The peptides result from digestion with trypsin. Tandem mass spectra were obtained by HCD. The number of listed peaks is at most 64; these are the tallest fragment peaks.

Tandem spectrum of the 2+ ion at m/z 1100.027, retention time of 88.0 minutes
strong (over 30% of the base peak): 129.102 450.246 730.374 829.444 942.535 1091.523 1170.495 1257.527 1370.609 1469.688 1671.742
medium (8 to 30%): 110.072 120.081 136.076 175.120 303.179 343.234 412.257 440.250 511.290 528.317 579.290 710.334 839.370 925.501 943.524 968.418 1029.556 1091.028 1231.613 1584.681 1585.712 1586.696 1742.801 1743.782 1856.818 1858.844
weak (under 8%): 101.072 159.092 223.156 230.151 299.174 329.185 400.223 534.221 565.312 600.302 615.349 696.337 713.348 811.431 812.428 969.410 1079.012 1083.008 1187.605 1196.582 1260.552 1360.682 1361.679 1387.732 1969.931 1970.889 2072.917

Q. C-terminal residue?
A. R, that is, arginine.

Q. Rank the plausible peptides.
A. KTLNASDVLSAMEEMEFQR
P(correct): 99%

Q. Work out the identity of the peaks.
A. imm. Q = 101.072, imm. F = 120.081, y1 = 175.120, b2 = 230.151, int LNA = 299.174, y2 = 303.179, int TLN = 329.185, b3 = 343.234, int TLNA = 400.223, b4-NH3 = 440.250, y3 = 450.246, b5-NH3 = 511.290, b5 = 528.317, y4 = 579.290, b6 = 615.349, y5 = 710.334, b7-NH3 = 713.348, b7 = 730.374, b8-H2O = 811.431, b8 = 829.444, y6 = 839.370, b9-NH3 = 925.501, b9 = 942.535, y7 = 968.418, b10 = 1029.556, prec-H2O^2 = 1091.028, prec-NH3^2 = 1091.523, y9 = 1170.495, y10 = 1257.527, b13 = 1360.682, b13+i = 1361.679, y11 = 1370.609, y12 = 1469.688, y14 = 1671.742, y16 = 1856.818

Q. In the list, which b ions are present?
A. b2, b3, b5, b6, b7, b8, b9, b10 and b13.